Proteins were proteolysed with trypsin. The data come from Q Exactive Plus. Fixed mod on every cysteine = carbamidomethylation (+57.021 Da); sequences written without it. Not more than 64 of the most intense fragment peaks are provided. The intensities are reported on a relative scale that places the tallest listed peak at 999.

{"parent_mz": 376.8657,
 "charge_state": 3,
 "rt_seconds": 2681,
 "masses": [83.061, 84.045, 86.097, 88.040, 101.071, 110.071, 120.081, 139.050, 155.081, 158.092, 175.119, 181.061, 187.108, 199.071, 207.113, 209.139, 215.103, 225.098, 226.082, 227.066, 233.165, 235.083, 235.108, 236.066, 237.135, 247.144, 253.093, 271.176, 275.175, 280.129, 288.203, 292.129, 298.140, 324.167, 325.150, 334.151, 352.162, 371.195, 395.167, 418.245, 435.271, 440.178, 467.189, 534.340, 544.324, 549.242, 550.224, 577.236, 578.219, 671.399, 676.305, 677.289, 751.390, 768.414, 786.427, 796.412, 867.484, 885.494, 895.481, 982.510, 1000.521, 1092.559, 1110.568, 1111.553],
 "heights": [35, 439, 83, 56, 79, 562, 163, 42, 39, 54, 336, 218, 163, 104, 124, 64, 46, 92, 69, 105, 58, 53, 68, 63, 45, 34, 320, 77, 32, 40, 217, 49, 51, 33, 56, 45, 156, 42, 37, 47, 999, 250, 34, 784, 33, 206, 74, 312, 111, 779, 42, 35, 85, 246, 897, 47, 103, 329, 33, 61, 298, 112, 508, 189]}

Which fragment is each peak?
immonium Q-NH3: 84.045
immonium L/I: 86.097
immonium D: 88.040
a1: 101.071
immonium H: 110.071
immonium F: 120.081
y1-NH3: 158.092
y1: 175.119
internal DV-CO: 187.108
internal HV-CO: 209.139
internal DV: 215.103
internal DH-CO: 225.098
b2-H2O: 226.082
b2-NH3: 227.066
internal HV: 237.135
internal VF: 247.144
internal DH: 253.093
y2-NH3: 271.176
y2: 288.203
b3-H2O: 325.150
internal VDH: 352.162
y3-NH3: 418.245
y3: 435.271
b4-H2O: 440.178
internal DVDH: 467.189
y4: 534.340
b5-H2O: 577.236
b5-NH3: 578.219
y5: 671.399
b6-H2O: 676.305
b6-NH3: 677.289
y6-H2O: 768.414
y6: 786.427
y7-H2O: 867.484
y7: 885.494
y8-H2O: 982.510
y8: 1000.521

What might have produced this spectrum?
1) QDVDHVFLR (prob. 99%)

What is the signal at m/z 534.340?
What appears at m/z 534.340 is y4, namely the last 4 residues (VFLR), charge 1+.

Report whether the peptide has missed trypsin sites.
No, none.

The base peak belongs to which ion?
The peak at m/z 435.271 belongs to y3, i.e. the last 3 residues (FLR), charge 1+.

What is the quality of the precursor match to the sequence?
Error +2.6 ppm vs. calculated m/z 376.8647.